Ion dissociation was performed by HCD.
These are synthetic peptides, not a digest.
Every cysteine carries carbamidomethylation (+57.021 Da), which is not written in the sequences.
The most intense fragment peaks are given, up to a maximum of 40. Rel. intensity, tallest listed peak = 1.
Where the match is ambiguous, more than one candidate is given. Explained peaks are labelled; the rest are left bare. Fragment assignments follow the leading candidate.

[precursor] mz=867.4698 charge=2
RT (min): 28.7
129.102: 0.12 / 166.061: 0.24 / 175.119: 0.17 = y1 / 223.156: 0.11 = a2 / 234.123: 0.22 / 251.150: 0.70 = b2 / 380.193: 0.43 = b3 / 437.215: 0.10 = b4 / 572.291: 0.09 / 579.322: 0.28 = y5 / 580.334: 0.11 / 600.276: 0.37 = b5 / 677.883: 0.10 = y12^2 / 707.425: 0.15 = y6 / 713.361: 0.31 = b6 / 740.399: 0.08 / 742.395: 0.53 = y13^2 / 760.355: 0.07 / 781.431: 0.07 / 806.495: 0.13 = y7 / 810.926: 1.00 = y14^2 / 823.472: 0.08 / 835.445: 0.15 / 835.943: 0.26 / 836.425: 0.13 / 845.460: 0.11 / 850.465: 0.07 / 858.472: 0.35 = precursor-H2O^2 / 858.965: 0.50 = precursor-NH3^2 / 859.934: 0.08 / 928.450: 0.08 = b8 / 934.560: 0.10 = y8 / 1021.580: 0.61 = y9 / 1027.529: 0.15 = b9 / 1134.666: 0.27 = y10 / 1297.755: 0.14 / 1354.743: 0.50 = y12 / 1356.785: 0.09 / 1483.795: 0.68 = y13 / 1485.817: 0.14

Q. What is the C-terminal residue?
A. Arginine (R).

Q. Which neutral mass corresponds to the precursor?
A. A neutral mass of 1732.925 Da follows from (m/z − 1.00728) × 2.

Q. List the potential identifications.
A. IHEGYISQVKGAYLR (99%)

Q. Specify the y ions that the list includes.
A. y1, y5, y6, y7, y8, y9, y10, y12, y13 and y14.

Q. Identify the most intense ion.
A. m/z 810.926 is assigned as y14^2, that is, the last 14 residues (HEGYISQVKGAYLR), charge 2+.